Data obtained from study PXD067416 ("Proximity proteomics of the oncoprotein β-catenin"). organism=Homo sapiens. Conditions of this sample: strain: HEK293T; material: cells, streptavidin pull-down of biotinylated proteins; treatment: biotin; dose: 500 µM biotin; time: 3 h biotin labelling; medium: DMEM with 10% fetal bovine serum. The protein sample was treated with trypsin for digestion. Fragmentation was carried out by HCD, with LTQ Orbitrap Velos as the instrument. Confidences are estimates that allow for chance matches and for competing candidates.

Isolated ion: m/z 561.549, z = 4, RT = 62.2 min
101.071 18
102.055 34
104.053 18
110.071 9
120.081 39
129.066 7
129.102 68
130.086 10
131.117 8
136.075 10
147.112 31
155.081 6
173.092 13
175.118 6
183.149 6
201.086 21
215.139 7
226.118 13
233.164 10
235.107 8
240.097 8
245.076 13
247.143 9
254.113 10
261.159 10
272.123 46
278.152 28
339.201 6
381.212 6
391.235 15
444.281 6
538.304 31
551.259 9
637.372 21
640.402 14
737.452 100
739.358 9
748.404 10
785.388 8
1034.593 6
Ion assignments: 129.102 is y1-H2O, 272.123 is internal AAE, 120.081 is imm(F), 102.055 is imm(E), 147.112 is y1, 538.304 is y4, 278.152 is y2, 637.372 is y5, 101.071 is imm(Q), 104.053 is imm(M), 391.235 is y3, 130.086 is y1-NH3, 254.113 is internal AAE-H2O, 748.404 is y6-NH3, 110.071 is imm(H), 1034.593 is b9
Candidate: KLVHDKELAAEDEQVFLMK
Probability correct: 0.90
Could also be: none found
Modifications: none | Calculated mass: 2242.1668 Da | Matched intensity: 56% | Organism: Homo sapiens | Observed mass: 2242.167 Da | Order not fixed by the main ion series: K1-A9, A10-Q14